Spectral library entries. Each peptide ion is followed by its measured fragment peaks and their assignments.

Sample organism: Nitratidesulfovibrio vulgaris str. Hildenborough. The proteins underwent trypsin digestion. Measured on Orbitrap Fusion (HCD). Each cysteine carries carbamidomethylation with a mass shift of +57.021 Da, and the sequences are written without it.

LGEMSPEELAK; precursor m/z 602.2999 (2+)
mass=173.129, height=100
mass=272.161, height=86 [a3]
mass=227.176, height=82
mass=686.375, height=81 [y6]
mass=201.124, height=81 [y2-NH3]
mass=773.408, height=76 [y7]
mass=814.463, height=76
mass=199.181, height=74
mass=1090.510, height=67 [y10]
mass=705.299, height=67
mass=185.166, height=58
mass=670.392, height=54
mass=1019.522, height=54
mass=173.476, height=53
mass=877.432, height=53
mass=300.157, height=52 [b3]
mass=904.441, height=51 [y8]
mass=748.386, height=49
mass=977.505, height=48
mass=976.499, height=47
mass=818.385, height=42
mass=171.114, height=42 [b2]
mass=110.072, height=38
mass=991.491, height=37
mass=874.448, height=34
mass=1002.506, height=33
mass=570.288, height=32
mass=491.251, height=32
mass=757.423, height=31
mass=136.076, height=31
mass=943.506, height=31
mass=129.103, height=30 [y1-H2O]
mass=266.126, height=29
mass=147.113, height=28 [y1]
mass=754.360, height=28
mass=648.277, height=26
mass=175.120, height=26
mass=180.102, height=24
mass=178.054, height=23
mass=485.212, height=22
mass=262.141, height=22
mass=213.160, height=22
mass=927.493, height=21
mass=503.285, height=21
mass=213.099, height=20
mass=661.346, height=20
mass=1033.489, height=19 [y9]
mass=133.044, height=19
mass=210.026, height=19
mass=469.231, height=18 [int PEEL]
mass=730.415, height=18
mass=855.406, height=18
mass=157.134, height=17
mass=102.055, height=17 [imm. E]
mass=810.448, height=16
mass=173.485, height=16
mass=356.145, height=15 [int PEE]
mass=931.476, height=15
mass=169.061, height=10
mass=185.129, height=10
mass=101.071, height=10
mass=186.088, height=10
mass=618.341, height=9
mass=690.361, height=9
Confidence: 99%